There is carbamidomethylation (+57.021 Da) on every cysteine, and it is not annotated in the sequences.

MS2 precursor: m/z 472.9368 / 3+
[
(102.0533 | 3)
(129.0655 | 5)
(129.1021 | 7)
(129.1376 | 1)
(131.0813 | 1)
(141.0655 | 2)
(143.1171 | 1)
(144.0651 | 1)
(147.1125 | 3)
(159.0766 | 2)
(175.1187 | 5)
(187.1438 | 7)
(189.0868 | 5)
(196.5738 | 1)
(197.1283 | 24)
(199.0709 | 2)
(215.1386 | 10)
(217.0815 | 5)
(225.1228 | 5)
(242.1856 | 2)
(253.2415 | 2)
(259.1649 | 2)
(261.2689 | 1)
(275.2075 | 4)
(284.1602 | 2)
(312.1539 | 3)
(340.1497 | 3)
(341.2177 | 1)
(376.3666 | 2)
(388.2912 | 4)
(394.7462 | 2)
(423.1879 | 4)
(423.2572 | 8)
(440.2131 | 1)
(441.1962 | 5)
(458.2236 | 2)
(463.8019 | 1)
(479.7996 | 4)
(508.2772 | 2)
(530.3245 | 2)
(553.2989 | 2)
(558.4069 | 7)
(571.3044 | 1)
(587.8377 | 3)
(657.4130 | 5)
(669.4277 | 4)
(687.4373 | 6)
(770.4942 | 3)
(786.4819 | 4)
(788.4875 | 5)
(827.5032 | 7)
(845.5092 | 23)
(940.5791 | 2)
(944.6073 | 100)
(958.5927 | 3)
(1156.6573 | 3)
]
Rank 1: EIDTIGTEGIIKK [very high, 99%]
Chemical formula: C62H109N15O22
Calculated monoisotopic mass: 1415.7872 Da
Error: +1.0 ppm
Matched intensity: 36%
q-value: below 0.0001
Source protein: agmatinase (SMACR_04037, A0A8S8ZX87)
Precursor neutral mass: 1415.789 Da
Residues the ladder does not order: E1-I2, E8-I10
Labelled peaks:
102.0533: a1
129.1021: y1-H2O
147.1125: y1
215.1386: a2
225.1228: b2-H2O
275.2075: y2
340.1497: b3-H2O
388.2912: y3
394.7462: y7++
423.2572: y8++
441.1962: b4-H2O
479.7996: y9++
530.3245: y10++
587.8377: y11++
669.4277: y6-H2O
687.4373: y6
788.4875: y7
827.5032: y8-H2O
845.5092: y8
940.5791: y9-H2O
958.5927: y9
1156.6573: y11-H2O

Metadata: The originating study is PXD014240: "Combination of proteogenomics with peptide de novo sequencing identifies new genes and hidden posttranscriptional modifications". Sample organism: Sordaria macrospora. Recorded for this sample: strain: R19027 (wild type); genotype: wild type; genome: PRJNA391581; material: mycelium; time: 7 days; medium: BMM liquid medium; method: trypsin digestion, pH 8. Proteins were subjected to digestion with trypsin.